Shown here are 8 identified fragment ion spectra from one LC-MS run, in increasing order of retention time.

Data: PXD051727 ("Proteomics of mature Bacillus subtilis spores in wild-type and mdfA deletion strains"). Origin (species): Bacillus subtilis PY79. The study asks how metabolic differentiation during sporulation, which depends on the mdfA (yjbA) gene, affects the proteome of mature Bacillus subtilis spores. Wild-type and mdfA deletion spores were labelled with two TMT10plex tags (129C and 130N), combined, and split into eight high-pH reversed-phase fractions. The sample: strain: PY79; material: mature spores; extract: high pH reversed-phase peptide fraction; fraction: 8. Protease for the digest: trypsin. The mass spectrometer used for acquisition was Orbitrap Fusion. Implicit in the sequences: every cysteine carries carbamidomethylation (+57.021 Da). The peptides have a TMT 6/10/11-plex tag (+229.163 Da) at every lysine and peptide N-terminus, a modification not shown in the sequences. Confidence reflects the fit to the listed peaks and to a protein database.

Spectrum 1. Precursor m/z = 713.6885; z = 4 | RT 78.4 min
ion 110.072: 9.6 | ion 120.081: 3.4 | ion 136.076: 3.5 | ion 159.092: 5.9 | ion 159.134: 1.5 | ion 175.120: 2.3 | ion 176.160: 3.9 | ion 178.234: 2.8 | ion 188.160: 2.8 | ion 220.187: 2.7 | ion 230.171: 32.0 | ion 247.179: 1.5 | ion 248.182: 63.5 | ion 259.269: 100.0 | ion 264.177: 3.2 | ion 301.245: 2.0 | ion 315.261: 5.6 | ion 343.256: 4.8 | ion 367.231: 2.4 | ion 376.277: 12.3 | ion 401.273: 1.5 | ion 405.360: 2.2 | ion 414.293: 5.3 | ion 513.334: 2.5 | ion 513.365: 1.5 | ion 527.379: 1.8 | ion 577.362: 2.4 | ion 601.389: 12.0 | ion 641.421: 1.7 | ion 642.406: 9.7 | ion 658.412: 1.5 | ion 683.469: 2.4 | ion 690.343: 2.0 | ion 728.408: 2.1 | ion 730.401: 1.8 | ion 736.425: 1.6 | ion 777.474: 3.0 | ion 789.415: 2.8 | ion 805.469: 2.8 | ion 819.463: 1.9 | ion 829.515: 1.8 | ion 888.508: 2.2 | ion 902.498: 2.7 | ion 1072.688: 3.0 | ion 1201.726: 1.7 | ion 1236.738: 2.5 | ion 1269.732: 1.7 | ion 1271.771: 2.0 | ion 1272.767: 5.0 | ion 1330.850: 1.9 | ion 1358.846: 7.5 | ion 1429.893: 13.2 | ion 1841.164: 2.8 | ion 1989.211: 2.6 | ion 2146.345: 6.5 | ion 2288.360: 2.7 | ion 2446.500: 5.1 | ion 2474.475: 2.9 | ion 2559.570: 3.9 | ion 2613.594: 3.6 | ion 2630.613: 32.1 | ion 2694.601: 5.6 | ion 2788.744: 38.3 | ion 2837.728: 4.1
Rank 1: IALDYM[Oxidation]LKPFINKPQK, 99%
Calculated monoisotopic mass: 2850.7217 Da
Organism: Bacillus subtilis
Residues whose order the peaks leave open: M6-K8, P9-I11, N12-K13, P14-Q15
Marked peaks: F immonium = 120.081; Y immonium = 136.076; tag ion = 230.171; a1 = 315.261; b1 = 343.256; y1 = 376.277; b2 = 414.293; b3 = 527.379; y3 = 601.389; b4 = 642.406; y7-NH3²⁺ = 658.412; a5 = 777.474; b5 = 805.469; b6-CH4SO = 888.508; y5 = 1072.688; b8-CH4SO = 1358.846; y8 = 1429.893; y12-CH4SO = 2146.345

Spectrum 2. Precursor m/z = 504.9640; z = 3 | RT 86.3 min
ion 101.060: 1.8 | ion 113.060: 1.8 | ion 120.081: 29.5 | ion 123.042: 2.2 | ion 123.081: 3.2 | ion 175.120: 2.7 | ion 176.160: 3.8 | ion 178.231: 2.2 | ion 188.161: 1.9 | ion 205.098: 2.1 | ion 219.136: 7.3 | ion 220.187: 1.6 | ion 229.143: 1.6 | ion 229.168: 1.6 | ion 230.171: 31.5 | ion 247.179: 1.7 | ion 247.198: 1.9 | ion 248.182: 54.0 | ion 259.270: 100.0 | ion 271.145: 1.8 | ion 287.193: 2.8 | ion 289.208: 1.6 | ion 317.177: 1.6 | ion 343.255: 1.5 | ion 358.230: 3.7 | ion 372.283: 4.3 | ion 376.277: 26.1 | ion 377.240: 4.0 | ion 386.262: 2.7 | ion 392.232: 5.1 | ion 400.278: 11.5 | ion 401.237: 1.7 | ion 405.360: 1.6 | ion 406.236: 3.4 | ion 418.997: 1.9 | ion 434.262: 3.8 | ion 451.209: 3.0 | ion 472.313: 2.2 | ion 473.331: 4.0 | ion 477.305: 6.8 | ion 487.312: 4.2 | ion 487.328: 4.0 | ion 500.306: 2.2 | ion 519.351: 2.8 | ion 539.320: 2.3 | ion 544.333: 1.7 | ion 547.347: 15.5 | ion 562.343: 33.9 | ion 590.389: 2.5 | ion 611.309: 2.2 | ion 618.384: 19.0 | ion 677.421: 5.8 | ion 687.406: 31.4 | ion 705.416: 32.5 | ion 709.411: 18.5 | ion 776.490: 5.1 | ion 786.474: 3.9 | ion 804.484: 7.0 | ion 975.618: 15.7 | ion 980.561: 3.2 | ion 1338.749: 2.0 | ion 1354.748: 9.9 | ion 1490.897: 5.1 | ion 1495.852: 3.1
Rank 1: GIFASVFGEK, 99%
Calculated monoisotopic mass: 1511.8754 Da
Organism: Bacillus subtilis
Residues whose order the peaks leave open: G8-E9
Marked peaks: F immonium = 120.081; internal FG = 205.098; tag ion = 230.171; b1 = 287.193; a2 = 372.283; y1 = 376.277; b2 = 400.278; y2-H2O = 487.312; a3 = 519.351; y3-H2O = 544.333; b3 = 547.347; y3 = 562.343; a4 = 590.389; b4 = 618.384; a5 = 677.421; b5-H2O = 687.406; b5 = 705.416; y4 = 709.411; a6 = 776.490; b6-H2O = 786.474; b6 = 804.484

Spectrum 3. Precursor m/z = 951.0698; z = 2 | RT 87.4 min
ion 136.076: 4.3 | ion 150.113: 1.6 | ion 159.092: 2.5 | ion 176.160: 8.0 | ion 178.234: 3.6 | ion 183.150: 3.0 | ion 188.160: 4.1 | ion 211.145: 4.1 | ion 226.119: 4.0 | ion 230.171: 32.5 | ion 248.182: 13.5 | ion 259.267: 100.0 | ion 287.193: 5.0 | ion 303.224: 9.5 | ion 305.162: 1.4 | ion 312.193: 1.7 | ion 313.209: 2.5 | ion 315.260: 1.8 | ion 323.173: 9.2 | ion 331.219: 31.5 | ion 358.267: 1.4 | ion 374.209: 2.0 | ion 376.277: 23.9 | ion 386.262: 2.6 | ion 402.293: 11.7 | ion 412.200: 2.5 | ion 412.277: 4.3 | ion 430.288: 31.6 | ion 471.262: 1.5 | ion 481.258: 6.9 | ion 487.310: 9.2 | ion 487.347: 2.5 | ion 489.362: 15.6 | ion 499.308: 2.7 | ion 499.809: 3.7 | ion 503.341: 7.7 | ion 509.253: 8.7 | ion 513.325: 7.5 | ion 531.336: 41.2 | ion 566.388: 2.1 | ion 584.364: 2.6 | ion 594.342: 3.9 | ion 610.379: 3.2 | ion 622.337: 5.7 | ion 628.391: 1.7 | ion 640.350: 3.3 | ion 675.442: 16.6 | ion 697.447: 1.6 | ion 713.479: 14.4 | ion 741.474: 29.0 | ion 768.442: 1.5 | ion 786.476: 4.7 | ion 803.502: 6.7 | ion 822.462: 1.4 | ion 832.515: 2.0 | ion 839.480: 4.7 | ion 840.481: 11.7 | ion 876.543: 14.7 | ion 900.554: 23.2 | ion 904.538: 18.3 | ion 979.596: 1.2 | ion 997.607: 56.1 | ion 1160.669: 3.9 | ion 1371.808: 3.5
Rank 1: TVTPLYPPQWLK, 99%
Calculated monoisotopic mass: 1900.1228 Da
Organism: Bacillus subtilis
Residues whose order the peaks leave open: none
Marked peaks: Y immonium = 136.076; W immonium = 159.092; internal PL-CO = 183.150; internal PL = 211.145; internal PQ = 226.119; tag ion = 230.171; a1 = 303.224; internal TPL = 312.193; internal PPQ = 323.173; b1 = 331.219; y1-H2O = 358.267; internal PLY = 374.209; y1 = 376.277; a2 = 402.293; internal PQW = 412.200; b2-H2O = 412.277; b2 = 430.288; internal PLYP = 471.262; y2 = 489.362; y6²⁺ = 499.308; a3 = 503.341; internal PPQW = 509.253; b3-H2O = 513.325; b3 = 531.336; b4-H2O = 610.379; internal PPQWL = 622.337; b4 = 628.391; y3 = 675.442; a5 = 713.479; b5 = 741.474; y4-NH3 = 786.476; y4 = 803.502; a6 = 876.543; y5 = 900.554; b6 = 904.538; y6 = 997.607; y7 = 1160.669

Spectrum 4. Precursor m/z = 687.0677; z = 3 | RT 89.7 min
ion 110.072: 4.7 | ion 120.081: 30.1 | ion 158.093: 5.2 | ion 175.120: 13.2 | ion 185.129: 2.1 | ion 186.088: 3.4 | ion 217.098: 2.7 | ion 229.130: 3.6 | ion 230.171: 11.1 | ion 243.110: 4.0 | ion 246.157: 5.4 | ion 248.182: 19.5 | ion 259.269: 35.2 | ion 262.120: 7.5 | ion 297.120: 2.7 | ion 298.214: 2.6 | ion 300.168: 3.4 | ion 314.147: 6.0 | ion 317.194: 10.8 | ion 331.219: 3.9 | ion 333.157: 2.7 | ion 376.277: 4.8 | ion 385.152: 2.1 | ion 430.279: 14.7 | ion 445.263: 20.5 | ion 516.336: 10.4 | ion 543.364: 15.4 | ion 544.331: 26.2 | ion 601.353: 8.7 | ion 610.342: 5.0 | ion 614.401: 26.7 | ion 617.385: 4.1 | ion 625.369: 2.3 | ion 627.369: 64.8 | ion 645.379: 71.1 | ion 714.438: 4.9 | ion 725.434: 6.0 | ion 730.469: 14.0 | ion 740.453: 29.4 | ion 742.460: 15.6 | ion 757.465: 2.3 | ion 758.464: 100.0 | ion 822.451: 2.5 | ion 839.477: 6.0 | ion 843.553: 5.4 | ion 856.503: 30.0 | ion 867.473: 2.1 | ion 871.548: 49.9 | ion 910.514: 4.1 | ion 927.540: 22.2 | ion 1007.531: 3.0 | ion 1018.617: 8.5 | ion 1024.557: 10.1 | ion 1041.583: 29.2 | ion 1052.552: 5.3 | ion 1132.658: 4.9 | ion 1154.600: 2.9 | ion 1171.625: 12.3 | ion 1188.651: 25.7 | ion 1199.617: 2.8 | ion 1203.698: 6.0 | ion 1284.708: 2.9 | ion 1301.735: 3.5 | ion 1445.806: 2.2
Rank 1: TNVTLIFNANQALLAAR, 99%
Calculated monoisotopic mass: 2058.1789 Da
Organism: Bacillus subtilis
Residues whose order the peaks leave open: none
Marked peaks: F immonium = 120.081; y1-NH3 = 158.093; y1 = 175.120; internal AL = 185.129; internal NA = 186.088; y2-NH3 = 229.130; tag ion = 230.171; internal NQ = 243.110; y2 = 246.157; internal FN = 262.120; internal ALL = 298.214; y3-NH3 = 300.168; internal ANQ = 314.147; y3 = 317.194; b1 = 331.219; internal FNA = 333.157; y4 = 430.279; b2 = 445.263; a3 = 516.336; y5 = 543.364; b3 = 544.331; y6 = 614.401; a4 = 617.385; b4-H2O = 627.369; b4 = 645.379; y7-NH3 = 725.434; a5 = 730.469; b5-H2O = 740.453; y7 = 742.460; b5 = 758.464; y8-NH3 = 839.477; a6 = 843.553; y8 = 856.503; b6 = 871.548; y9-NH3 = 910.514; y9 = 927.540; b7 = 1018.617; y10-NH3 = 1024.557; y10 = 1041.583; b8 = 1132.658; y11-NH3 = 1171.625; y11 = 1188.651; b9 = 1203.698; y12-NH3 = 1284.708; y12 = 1301.735; b11 = 1445.806

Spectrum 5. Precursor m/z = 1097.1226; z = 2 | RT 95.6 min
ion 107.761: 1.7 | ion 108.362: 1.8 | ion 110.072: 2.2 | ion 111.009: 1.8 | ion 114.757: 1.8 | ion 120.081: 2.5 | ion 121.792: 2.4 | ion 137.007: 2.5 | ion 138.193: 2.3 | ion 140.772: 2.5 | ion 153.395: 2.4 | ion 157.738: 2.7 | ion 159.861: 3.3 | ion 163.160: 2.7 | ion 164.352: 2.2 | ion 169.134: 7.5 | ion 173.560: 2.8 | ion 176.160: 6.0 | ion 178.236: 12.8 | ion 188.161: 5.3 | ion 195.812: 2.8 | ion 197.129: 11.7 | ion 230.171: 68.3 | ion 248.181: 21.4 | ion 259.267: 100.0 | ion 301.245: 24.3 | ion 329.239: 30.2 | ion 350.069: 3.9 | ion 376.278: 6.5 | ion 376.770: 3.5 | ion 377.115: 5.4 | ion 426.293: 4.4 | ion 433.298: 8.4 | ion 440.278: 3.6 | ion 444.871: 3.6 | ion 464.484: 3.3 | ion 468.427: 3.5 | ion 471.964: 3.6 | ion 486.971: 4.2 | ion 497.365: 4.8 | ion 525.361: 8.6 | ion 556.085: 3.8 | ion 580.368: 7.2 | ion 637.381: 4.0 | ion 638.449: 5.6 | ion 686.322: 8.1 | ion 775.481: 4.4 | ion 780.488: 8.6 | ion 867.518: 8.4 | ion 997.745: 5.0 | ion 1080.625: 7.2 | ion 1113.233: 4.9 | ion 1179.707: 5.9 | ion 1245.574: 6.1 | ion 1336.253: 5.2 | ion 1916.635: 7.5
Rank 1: VPVICTDVGGVSSLFGK, 99%
Calculated monoisotopic mass: 2192.2281 Da
Organism: Bacillus subtilis
Residues whose order the peaks leave open: C5-D7, G9-V11, S13-L14
Marked peaks: F immonium = 120.081; tag ion = 230.171; a1 = 301.245; b1 = 329.239; y1 = 376.278; internal CTD = 377.115; b2 = 426.293; y2 = 433.298; a3 = 497.365; b3 = 525.361; y3 = 580.368; b4 = 638.449; internal PVICTD = 686.322; y5 = 780.488; y6 = 867.518; y9 = 1080.625; y10 = 1179.707

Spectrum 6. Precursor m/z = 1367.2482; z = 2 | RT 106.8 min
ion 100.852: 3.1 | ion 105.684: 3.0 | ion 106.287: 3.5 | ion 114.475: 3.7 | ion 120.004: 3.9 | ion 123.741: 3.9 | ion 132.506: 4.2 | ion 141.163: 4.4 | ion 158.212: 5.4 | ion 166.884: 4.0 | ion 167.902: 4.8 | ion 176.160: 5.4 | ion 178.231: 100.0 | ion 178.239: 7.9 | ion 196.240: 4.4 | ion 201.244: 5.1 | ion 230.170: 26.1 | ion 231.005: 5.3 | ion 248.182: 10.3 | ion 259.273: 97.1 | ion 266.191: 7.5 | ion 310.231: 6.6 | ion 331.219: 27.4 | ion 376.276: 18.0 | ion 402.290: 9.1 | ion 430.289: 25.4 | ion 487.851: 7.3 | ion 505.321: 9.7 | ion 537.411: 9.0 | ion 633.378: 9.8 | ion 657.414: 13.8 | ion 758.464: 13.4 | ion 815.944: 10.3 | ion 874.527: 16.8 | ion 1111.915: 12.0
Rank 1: TVLNTFSYTGAFSVAAALGGAEK, 90%
Calculated monoisotopic mass: 2732.4791 Da
Organism: Bacillus subtilis
Residues whose order the peaks leave open: L3-N4, F6-A16, A17-G19, G20-A21
Marked peaks: tag ion = 230.170; b1 = 331.219; y1 = 376.276; a2 = 402.290; b2 = 430.289; y2 = 505.321; y4 = 633.378; b4 = 657.414; b5 = 758.464; y7 = 874.527

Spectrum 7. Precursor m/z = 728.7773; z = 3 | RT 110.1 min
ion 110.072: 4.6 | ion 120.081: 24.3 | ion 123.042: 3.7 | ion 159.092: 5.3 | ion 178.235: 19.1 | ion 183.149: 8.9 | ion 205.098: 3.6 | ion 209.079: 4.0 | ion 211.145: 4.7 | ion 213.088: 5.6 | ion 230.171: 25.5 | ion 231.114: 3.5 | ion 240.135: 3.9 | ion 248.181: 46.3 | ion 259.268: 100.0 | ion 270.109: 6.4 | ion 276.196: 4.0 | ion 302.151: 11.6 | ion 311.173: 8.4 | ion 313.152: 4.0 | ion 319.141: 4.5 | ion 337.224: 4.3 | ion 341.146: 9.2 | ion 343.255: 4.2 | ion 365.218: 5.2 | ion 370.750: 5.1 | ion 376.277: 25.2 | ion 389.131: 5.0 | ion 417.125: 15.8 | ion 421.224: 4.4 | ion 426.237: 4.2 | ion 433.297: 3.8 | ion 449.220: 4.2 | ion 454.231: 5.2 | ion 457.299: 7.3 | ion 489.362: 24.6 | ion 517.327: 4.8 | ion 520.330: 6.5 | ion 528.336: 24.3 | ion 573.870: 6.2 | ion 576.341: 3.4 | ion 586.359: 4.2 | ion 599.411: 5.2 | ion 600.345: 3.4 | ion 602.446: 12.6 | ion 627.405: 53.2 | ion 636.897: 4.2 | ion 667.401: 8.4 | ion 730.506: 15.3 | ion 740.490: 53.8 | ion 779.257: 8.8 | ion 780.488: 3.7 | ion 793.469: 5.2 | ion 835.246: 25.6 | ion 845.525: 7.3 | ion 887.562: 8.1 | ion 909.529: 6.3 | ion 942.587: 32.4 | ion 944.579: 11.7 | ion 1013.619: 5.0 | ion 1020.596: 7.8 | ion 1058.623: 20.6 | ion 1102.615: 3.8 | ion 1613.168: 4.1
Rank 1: GGLAVLFGNLAPDGAIIK, 99%
Calculated monoisotopic mass: 2183.3084 Da
Organism: Bacillus subtilis
Residues whose order the peaks leave open: G1-L3, G14-A15
Marked peaks: F immonium = 120.081; internal FG = 205.098; internal PD = 213.088; tag ion = 230.171; internal PDG = 270.109; internal FGN = 319.141; internal APDG = 341.146; y1 = 376.277; internal PDGAI = 454.231; b3 = 457.299; y2 = 489.362; b4 = 528.336; a5 = 599.411; y3 = 602.446; b5 = 627.405; y5 = 730.506; b6 = 740.490; y6 = 845.525; b7 = 887.562; y7 = 942.587; b8 = 944.579; y8 = 1013.619; b9 = 1058.623

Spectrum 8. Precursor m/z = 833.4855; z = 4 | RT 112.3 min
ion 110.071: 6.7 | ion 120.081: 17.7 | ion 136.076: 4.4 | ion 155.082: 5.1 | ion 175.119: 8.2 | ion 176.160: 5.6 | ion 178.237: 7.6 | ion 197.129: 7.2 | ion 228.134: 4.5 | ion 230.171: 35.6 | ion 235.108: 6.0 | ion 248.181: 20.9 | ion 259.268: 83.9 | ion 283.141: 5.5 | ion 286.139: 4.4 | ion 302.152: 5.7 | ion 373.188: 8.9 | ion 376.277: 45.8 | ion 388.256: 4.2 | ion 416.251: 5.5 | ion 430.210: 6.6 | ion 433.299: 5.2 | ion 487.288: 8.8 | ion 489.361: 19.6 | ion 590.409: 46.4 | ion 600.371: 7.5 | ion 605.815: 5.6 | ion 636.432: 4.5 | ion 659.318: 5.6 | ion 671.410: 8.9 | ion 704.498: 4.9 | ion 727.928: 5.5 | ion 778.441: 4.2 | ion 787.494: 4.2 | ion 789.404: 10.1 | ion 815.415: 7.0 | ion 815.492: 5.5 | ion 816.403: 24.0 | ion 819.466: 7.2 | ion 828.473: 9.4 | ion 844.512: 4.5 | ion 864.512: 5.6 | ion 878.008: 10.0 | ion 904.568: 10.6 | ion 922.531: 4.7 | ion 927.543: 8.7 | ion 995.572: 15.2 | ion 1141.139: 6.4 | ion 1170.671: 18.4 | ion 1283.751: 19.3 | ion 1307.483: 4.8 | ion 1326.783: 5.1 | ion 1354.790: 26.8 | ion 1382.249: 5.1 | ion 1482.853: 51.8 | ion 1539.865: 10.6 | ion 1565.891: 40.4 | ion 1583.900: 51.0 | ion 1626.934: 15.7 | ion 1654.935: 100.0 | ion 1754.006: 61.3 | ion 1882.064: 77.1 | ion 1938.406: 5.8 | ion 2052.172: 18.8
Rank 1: STLSGIRPEIAQTAVQLGIDFSNITIK, 90%
Calculated monoisotopic mass: 3329.8964 Da
Organism: Bacillus subtilis
Residues whose order the peaks leave open: S1-E9, L17-G18, I19-F21, S22-I24
Marked peaks: F immonium = 120.081; internal VQ = 228.134; tag ion = 230.171; internal FS = 235.108; internal GID = 286.139; y1 = 376.277; y2 = 489.361; y3 = 590.409; b14-NH3²⁺ = 819.466; y6 = 904.568; b7-NH3 = 927.543; b9 = 1170.671; b10 = 1283.751; b11 = 1354.790; b12 = 1482.853; b13-H2O = 1565.891; b13 = 1583.900; a14 = 1626.934; b14 = 1654.935; b15 = 1754.006; b16 = 1882.064; b18 = 2052.172
Apparently also in the isolation window: WALAPFDFLK (2+), giving b2 = 487.288; b3 = 600.371; y3 = 636.432; b4 = 671.410; y6 = 995.572